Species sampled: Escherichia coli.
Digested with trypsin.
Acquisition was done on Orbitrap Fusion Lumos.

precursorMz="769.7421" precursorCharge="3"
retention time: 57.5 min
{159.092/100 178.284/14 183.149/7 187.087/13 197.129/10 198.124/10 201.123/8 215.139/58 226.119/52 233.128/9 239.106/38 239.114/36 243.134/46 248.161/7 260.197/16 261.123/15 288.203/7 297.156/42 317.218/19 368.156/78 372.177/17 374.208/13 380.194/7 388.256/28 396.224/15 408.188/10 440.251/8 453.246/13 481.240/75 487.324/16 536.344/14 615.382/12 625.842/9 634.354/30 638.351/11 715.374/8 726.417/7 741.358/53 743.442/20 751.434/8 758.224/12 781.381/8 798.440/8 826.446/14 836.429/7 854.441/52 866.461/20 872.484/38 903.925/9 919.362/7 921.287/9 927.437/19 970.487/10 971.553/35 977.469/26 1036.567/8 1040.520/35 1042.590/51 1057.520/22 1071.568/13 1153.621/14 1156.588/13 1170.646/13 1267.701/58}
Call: THEIPYIWPQAVEQQVAGLK (prob. 99%)
Monoisotopic mass: 2306.2059 Da
Bond coverage: 16 of 19
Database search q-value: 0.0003
Organism: Escherichia coli
Observed mass: 2306.204 Da
Fragment annotation: immonium W = 159.092, int PQ-CO = 198.124, int EI-CO = 215.139, int PQ = 226.119, int PY-CO = 233.128, b2 = 239.114, int EI = 243.134, y2 = 260.197, int PY = 261.123, int PQA = 297.156, y3 = 317.218, b3 = 368.156, int IPY = 374.208, int HEI = 380.194, y4 = 388.256, int PQAV = 396.224, a4 = 453.246, b4 = 481.240, y5 = 487.324, y6 = 615.382, y12-NH3^2 = 625.842, y12^2 = 634.354, y7-NH3 = 726.417, b6 = 741.358, y7 = 743.442, a7 = 826.446, b7-H2O = 836.429, b7 = 854.441, y8 = 872.484, y9 = 971.553, b8 = 1040.520, y10 = 1042.590, y11-NH3 = 1153.621, y11 = 1170.646, y12 = 1267.701